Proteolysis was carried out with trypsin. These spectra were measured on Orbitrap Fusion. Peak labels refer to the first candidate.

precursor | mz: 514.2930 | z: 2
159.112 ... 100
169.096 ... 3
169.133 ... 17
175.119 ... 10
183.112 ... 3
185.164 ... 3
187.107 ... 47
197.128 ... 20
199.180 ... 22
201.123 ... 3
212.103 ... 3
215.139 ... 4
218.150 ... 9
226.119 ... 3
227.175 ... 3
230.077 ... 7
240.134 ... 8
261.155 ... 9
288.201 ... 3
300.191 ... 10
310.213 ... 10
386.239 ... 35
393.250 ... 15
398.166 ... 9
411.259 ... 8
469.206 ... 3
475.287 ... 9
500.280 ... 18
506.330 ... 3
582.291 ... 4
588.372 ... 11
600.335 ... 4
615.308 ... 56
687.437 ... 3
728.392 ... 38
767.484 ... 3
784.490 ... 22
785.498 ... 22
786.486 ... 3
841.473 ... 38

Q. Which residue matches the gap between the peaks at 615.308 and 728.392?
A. The interval measures 113.084 and matches leucine or isoleucine (L/I), residue mass 113.084.

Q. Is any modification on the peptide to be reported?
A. No.

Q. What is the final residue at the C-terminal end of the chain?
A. K, that is, lysine.

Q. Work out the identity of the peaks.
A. 159.112 -> a2, 169.096 -> b2-H2O, 187.107 -> b2, 199.180 -> internal-LI-CO, 201.123 -> y2-NH3, 212.103 -> internal-NP, 218.150 -> y2, 227.175 -> internal-LI, 230.077 -> internal-DN, 240.134 -> internal-PAA, 300.191 -> b3, 386.239 -> y4, 398.166 -> internal-DNPA, 500.280 -> y5, 615.308 -> y6, 728.392 -> y7, 841.473 -> y8

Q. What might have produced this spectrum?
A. SVLIDNPAAK
Conf.: 0.99

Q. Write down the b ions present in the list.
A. b2 and b3.

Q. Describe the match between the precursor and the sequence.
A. The calculated m/z comes out at 514.2928, for an error of +0.5 ppm.

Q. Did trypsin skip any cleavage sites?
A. No.

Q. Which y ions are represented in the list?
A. y2, y4, y5, y6, y7 and y8.